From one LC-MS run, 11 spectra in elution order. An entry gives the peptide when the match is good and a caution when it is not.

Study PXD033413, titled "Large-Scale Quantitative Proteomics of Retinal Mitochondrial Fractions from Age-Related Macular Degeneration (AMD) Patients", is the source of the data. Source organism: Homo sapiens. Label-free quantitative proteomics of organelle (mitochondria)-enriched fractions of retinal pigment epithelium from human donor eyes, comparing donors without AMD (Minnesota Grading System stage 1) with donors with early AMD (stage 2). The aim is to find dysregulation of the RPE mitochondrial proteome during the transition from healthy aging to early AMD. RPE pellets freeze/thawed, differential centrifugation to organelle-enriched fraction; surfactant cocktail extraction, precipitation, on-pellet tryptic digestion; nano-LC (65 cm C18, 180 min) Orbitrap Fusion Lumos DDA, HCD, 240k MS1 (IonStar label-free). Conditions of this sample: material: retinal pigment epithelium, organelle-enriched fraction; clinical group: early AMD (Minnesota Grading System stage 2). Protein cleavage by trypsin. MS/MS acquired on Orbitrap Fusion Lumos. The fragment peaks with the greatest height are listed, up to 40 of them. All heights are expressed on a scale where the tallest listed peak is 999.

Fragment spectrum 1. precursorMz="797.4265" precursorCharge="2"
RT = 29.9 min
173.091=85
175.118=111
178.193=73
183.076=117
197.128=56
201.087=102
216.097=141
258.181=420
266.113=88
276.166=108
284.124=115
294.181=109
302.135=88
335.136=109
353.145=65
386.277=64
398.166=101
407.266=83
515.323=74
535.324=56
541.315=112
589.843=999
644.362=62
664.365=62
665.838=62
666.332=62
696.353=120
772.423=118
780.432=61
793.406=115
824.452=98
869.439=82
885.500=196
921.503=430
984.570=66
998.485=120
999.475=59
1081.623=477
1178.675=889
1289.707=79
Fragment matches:
589.84	y10²⁺
1178.68	y10
1081.62	y9
258.18	y2
885.50	y7
216.10	internal TN
696.35	internal PVIQEE
772.42	y6
183.08	b2-H2O
284.12	b3-H2O
541.32	y9²⁺
294.18	internal PPV
201.09	b2
398.17	b4-H2O
302.14	b3
173.09	a2
407.27	internal PPVI
515.32	y4
984.57	y8
386.28	y3
664.37	internal PPVIQE
644.36	y5
197.13	internal PV
535.32	internal PPVIQ
Likeliest peptide: EATNPPVIQEEKPK(me)
Posterior probability: 0.70
Other possibilities: something else (0.30)
Neutral mass: 1592.838 Da

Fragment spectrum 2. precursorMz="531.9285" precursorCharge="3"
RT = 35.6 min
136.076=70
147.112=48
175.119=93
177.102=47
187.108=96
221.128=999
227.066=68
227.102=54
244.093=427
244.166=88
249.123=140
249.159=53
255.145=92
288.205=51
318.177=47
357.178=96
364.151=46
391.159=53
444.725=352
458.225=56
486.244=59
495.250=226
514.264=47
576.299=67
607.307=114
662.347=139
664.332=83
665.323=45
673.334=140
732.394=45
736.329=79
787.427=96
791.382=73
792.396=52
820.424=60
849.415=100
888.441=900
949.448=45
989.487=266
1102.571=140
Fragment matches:
221.13	a2
888.44	y7
244.09	internal DQ
444.73	y7²⁺
989.49	y8
495.25	y8²⁺
249.12	b2
1102.57	y9
673.33	y11²⁺
662.35	y5
607.31	y10-NH3²⁺
357.18	internal DQL
175.12	y1
664.33	y11-H2O²⁺
791.38	y6
486.24	y8-H2O²⁺
458.23	internal DQLT
227.10	internal PE
391.16	internal FDQ
318.18	y2
364.15	b3
Likeliest peptide: TFDQLTPEESKE(me)R
Posterior probability: 0.85
Other possibilities: something else (0.15)
PTMs: methylation on E12; Formula: C68H108N18O26; Species: Homo sapiens; Neutral mass: 1592.764 Da

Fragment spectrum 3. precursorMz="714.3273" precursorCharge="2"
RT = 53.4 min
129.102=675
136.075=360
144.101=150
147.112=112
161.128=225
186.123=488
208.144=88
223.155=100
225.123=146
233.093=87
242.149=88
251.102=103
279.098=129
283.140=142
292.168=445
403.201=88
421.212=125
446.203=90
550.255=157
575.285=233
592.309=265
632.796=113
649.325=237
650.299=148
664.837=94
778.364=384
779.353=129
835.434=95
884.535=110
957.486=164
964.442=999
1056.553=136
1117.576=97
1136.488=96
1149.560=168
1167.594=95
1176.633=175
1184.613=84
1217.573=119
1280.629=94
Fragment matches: none made
Likeliest peptide: no confident match
Neutral mass: 1426.640 Da

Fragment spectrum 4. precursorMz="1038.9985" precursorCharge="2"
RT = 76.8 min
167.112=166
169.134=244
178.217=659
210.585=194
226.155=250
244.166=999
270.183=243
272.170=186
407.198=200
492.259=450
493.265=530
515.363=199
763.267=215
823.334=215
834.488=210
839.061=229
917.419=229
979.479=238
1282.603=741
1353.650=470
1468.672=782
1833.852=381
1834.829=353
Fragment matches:
244.17	y2
1833.85	b16
226.16	y2-H2O
917.42	b16²⁺
Likeliest peptide: DFMRQ(deam)AGEVTFADAHRPK
Posterior probability: 0.40
Other possibilities: DFMRQAGEVTFADAHRPK picked at isotope +1 (0.15); something else (0.45)
Neutral mass: 2075.982 Da

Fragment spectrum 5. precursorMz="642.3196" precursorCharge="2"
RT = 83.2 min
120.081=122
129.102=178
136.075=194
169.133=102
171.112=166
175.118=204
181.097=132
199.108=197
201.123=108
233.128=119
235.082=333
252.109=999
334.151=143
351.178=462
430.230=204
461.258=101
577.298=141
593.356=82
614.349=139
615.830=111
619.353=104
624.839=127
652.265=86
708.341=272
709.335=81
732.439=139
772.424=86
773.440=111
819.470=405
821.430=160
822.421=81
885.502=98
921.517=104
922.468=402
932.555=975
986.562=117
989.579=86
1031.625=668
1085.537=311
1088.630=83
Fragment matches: none made
Likeliest peptide: unassigned
Neutral mass: 1282.625 Da

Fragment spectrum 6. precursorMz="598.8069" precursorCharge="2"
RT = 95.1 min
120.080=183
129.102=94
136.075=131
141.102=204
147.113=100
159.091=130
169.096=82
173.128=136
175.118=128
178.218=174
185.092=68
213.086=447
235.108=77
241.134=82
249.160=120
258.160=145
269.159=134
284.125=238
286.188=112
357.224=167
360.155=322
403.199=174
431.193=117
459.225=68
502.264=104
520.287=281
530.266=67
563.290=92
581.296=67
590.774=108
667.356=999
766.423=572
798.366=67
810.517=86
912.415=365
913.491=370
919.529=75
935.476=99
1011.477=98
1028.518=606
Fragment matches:
667.36	y5
1028.52	y8
766.42	y6
213.09	internal PD
913.49	y7
360.16	internal PDF
520.29	y4
284.13	b3
141.10	a2
120.08	immonium F
403.20	a4
357.22	y3
269.16	y2-NH3
136.08	immonium Y
431.19	b4
286.19	y2
502.26	a5
563.29	y9²⁺
169.10	b2
235.11	internal YA
459.23	internal PDFV
185.09	internal PD-CO
530.27	b5
Likeliest peptide: APDFVFYAPR(me)
Posterior probability: 0.60
Other possibilities: something else (0.40)
Neutral mass: 1195.599 Da

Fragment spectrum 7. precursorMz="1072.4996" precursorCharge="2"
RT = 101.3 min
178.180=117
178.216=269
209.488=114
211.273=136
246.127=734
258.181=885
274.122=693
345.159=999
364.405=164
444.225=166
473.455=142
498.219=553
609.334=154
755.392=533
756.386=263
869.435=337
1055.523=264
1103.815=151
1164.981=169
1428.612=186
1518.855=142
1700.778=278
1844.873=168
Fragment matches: none made
Likeliest peptide: no peptide assigned
Neutral mass: 2142.985 Da

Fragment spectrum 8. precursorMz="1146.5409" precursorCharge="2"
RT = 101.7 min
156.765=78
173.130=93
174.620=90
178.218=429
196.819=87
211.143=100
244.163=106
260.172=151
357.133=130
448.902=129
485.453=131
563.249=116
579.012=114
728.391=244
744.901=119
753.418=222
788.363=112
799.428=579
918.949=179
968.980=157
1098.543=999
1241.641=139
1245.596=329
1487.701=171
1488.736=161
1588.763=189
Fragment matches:
1098.54	y10
799.43	y7
1245.60	y11
728.39	y6
1588.76	y14
1487.70	y13
260.17	y2
211.14	b2
Likeliest peptide: LPDGSSFTNQFPSDAPLEEAR(me)
Posterior probability: 0.20
Other possibilities: LPDGSSFTNQFPSDAPLE(me)EAR (0.10); LPDGSSFTNQFPSDAPLEE(me)AR (0.10); something else (0.60)
Neutral mass: 2291.067 Da

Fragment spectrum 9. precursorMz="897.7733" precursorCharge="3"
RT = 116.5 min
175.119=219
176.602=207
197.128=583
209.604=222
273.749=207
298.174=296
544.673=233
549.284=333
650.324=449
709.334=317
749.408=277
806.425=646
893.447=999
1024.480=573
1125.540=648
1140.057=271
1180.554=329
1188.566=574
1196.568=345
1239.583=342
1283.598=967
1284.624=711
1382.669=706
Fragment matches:
893.45	y8
1283.60	y12
1382.67	y13
1125.54	y10
806.43	y7
197.13	b2-H2O
1188.57	y22²⁺
1024.48	y9
650.32	y5
1196.57	b11
549.28	y4
298.17	b3-H2O
749.41	y6
1140.06	y21²⁺
175.12	y1
Likeliest peptide: LTTPTYGDLN(-nh3)HLVSATMSGVTTC(cam)LR
Posterior probability: 0.65
Other possibilities: something else (0.35)
Neutral mass: 2690.298 Da

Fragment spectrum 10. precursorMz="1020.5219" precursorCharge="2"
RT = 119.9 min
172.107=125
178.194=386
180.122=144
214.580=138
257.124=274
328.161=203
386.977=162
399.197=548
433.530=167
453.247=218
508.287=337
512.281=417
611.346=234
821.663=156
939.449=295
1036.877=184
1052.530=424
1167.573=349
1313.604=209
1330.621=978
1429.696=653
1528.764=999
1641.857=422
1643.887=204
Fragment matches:
1528.76	y13
1330.62	y11
1429.70	y12
399.20	b5
1052.53	y9
1641.86	y14
512.28	b6
1167.57	y10
508.29	y4
939.45	y8
257.12	b3
611.35	b7
1313.60	y11-NH3
328.16	b4
172.11	y1-NH3
Likeliest peptide: GAQAAIVVYDITNTDTFAR(me)
Posterior probability: 0.80
Other possibilities: something else (0.20)
Neutral mass: 2039.029 Da

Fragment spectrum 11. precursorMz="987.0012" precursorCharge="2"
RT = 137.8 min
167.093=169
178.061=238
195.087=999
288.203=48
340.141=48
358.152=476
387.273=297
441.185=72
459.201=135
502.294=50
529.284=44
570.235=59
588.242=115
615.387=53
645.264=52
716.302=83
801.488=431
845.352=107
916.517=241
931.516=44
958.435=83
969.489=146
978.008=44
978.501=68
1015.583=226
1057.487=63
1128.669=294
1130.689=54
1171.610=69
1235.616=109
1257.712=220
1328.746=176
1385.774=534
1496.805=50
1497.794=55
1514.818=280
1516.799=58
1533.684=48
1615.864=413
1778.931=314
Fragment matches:
195.09	b2
1385.77	y13
358.15	b3
801.49	y7
1615.86	y15
1778.93	y16
387.27	y3
1128.67	y10
1514.82	y14
916.52	y8
1015.58	y9
1257.71	y11
1328.75	y12
167.09	a2
459.20	b4
588.24	b5
845.35	b8
958.44	b9
716.30	b7
441.19	b4-H2O
978.50	p-NH3²⁺
1057.49	b10
570.24	b5-H2O
1497.79	y14-NH3
615.39	y5
645.26	b6
502.29	y4
1496.81	y14-H2O
340.14	b3-H2O
288.20	y2
978.01	p-H2O²⁺
Likeliest peptide: GHYTEGAELVDSVLDVVR(me)
Posterior probability: 0.85
Other possibilities: something else (0.15)
PTMs: methylation on R18; Formula: C86H137N23O30; Neutral mass: 1971.988 Da